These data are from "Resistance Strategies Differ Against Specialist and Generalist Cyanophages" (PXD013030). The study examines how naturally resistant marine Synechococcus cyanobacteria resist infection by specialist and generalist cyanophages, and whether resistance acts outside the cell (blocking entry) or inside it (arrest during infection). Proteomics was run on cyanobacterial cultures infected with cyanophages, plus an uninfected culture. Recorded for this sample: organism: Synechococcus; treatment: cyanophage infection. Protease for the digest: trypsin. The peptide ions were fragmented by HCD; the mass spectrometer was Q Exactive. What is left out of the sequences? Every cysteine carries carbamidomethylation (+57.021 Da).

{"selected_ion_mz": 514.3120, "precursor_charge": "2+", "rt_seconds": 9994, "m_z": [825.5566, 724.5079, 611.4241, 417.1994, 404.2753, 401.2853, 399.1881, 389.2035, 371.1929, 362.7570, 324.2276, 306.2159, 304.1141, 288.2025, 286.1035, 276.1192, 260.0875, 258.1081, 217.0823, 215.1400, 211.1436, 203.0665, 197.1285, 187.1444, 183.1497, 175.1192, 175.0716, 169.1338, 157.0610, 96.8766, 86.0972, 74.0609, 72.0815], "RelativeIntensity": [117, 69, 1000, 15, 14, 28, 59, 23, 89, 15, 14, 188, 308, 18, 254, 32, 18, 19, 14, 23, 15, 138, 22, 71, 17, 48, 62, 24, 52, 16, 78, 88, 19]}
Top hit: SDTLPLLLR
Probability: 99%
Could also be: n/a
Modifications: none | Calculated mass: 1026.6073 Da | Precursor error: +2.0 ppm | Cleavages seen: 6 of 8 | Precursor neutral mass: 1026.609 Da
Matched peaks:
imm(T): 74.06
imm(L/I): 86.10
a2: 175.07
y1: 175.12
LP-CO internal: 183.15
TL-CO internal: 187.14
TL-H2O internal: 197.13
b2: 203.07
LP internal: 211.14
TL internal: 215.14
DT internal: 217.08
a3: 276.12
b3-H2O: 286.10
y2: 288.20
b3: 304.11
y5^2+: 306.22
LPL internal: 324.23
y6^2+: 362.76
a4: 389.20
b4-H2O: 399.19
y3: 401.29
y7-H2O^2+: 404.28
b4: 417.20
y5: 611.42
y6: 724.51
y7: 825.56